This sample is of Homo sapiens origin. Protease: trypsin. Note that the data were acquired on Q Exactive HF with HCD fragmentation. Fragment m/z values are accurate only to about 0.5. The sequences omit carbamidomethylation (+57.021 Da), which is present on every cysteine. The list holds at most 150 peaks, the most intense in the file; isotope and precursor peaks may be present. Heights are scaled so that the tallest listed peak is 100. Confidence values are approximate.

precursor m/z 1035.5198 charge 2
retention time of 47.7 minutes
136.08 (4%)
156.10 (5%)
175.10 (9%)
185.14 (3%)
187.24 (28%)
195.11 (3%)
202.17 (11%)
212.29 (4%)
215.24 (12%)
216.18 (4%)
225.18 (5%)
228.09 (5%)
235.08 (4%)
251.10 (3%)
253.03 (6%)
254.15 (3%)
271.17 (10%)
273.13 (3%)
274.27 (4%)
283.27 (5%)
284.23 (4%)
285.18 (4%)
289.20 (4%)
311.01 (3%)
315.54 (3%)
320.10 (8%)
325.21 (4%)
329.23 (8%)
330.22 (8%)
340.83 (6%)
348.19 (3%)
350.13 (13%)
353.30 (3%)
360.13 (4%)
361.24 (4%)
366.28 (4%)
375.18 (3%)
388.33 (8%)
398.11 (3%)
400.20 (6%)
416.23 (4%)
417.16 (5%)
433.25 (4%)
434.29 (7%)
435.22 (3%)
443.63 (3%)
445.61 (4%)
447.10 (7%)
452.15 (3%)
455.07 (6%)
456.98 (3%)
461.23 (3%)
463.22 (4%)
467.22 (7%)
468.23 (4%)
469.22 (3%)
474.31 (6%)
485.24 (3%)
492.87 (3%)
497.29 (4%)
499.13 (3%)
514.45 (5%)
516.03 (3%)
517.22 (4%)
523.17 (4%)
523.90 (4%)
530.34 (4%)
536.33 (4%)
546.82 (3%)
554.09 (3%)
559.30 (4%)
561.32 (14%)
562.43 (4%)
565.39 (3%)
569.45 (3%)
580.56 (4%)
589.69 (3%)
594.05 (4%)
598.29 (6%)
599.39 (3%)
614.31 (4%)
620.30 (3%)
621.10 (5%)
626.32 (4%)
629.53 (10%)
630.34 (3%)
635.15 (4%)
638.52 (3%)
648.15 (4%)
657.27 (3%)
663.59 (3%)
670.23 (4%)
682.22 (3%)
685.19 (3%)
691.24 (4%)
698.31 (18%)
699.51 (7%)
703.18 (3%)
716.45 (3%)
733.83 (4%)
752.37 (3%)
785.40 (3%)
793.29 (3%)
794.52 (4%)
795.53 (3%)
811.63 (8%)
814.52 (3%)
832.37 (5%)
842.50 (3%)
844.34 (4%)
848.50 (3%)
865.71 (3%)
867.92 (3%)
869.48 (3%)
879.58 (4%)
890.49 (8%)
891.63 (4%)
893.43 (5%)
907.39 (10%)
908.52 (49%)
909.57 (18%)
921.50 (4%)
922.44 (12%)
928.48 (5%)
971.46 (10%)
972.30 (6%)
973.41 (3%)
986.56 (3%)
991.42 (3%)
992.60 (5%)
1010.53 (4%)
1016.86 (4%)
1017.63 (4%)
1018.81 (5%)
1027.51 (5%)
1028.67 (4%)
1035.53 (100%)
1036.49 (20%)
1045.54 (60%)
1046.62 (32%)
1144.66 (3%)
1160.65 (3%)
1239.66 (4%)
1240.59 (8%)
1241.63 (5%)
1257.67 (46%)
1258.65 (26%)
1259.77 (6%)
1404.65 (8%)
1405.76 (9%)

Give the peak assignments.
175.10 y1, 274.27 y2, 361.24 y3, 474.31 y4, 561.32 y5, 698.31 y6, 811.63 y7, 908.52 y8, 1045.54 y9, 1160.65 y10, 1257.67 y11, 629.53 y11++, 1404.65 y12, 928.48 y16++, 215.24 b2, 329.23 b3, 416.23 b4, 890.49 y8-H2O, 514.45 y9-H2O++, 1239.66 y11-H2O, 1240.59 y11-NH3, 398.11 b4-H2O, 485.24 b5-H2O, 893.43 b8-NH3, 187.24 a2, 785.40 a7, 136.08 imm Y, 562.43 y5 13C, 891.63 y8-H2O 13C, 909.57 y8 13C, 1046.62 y9 13C, 1258.65 y11 13C

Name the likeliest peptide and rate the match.
  TINSSYFPDHPLHSISVR (secure)